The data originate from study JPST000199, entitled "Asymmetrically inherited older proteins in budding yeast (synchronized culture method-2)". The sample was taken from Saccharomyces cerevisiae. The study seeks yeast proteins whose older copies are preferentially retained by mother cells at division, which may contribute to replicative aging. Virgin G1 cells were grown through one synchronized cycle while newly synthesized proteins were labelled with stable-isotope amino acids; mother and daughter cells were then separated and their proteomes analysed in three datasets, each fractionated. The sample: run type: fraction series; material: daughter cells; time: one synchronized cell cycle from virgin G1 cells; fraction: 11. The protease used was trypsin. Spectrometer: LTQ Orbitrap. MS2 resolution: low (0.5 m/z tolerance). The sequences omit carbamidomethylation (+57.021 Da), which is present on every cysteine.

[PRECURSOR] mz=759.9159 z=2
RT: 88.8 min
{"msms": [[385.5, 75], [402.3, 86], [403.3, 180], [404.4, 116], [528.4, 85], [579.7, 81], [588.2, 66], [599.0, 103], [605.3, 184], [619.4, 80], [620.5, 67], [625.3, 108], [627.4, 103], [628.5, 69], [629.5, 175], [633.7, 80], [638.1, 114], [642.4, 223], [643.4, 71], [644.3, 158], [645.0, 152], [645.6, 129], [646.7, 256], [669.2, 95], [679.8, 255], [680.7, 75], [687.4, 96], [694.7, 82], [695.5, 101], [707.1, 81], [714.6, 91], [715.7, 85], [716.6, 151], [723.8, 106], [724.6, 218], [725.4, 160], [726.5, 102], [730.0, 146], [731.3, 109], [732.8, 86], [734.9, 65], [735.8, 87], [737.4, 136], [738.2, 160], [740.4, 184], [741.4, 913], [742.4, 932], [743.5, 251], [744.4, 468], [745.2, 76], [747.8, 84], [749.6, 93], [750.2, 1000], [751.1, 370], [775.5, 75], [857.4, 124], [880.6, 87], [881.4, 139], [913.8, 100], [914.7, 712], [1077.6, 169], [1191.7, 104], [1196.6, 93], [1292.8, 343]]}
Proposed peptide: IITNYGIDSFTLR[Label:13C(6)]
How sure: 0.99
Other contenders: none close
Monoisotopic mass: 1517.8185 Da | Precursor mass error: -0.8 ppm | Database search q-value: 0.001 | From protein: Lysophospholipid acyltransferase (ALE1, Q08548) | Position in protein: 12-24 | Measured neutral mass: 1517.817 Da
Peak identities: 629.5: y(5) | 744.4: y(6) | 857.4: y(7) | 914.7: y(8) | 1077.6: y(9) | 1191.7: y(10) | 1292.8: y(11) | 605.3: b(5) | 775.5: b(7) | 588.2: b(5)-NH3 | 644.3: b(6)-H2O